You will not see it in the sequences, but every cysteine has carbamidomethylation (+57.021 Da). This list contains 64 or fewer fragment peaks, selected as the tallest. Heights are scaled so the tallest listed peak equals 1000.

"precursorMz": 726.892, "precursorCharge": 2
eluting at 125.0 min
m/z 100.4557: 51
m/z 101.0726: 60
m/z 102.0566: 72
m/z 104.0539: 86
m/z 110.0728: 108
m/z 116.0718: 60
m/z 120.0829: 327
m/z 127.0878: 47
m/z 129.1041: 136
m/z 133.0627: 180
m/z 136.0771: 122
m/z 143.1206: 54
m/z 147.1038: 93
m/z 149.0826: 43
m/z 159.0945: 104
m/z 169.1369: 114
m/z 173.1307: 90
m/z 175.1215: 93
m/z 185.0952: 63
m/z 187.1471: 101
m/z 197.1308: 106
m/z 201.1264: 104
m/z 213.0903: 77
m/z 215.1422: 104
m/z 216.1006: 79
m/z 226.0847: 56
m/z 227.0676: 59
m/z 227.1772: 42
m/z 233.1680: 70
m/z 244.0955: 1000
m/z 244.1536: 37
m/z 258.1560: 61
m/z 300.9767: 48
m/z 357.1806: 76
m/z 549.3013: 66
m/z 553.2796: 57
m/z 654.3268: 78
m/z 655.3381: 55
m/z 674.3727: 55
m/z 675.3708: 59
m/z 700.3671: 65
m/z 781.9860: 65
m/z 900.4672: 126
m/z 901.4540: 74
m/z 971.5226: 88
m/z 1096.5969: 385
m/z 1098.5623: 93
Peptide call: DQIPVFVTMFQK
Posterior probability: 0.80
Not ruled out: none of these (confidence 0.20)
Labelled peaks:
* 101.07 = imm Q
* 104.05 = imm M
* 120.08 = imm F
* 129.10 = y1-H2O
* 197.13 = int. PV
* 216.10 = a2
* 226.08 = b2-H2O
* 227.07 = b2-NH3
* 244.10 = b2
* 357.18 = b3
* 553.28 = y4
* 654.33 = y5
* 700.37 = b6
* 900.47 = b8
* 1096.60 = y9

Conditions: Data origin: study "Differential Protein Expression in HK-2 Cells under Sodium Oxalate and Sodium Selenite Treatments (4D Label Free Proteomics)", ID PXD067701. Species of origin: Homo sapiens. The sample was digested using trypsin. The mass spectrometer used was Q Exactive, with HCD as the fragmentation method.